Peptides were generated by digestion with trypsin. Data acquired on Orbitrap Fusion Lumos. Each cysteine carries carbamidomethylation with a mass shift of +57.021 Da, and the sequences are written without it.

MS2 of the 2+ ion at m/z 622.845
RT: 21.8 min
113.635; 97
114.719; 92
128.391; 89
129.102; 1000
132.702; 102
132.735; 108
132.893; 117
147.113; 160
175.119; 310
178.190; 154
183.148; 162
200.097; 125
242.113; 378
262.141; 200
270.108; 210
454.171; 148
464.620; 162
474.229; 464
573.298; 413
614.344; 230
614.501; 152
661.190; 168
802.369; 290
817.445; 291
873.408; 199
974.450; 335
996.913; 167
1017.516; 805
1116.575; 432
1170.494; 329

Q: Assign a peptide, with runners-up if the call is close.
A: KVAEGQELKDK (prob. 99%)

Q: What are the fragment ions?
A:
147.113: y1
262.141: y2
817.445: y7
1017.516: y9
1116.575: y10
129.102: y1-H2O
614.344: prec-NH3^2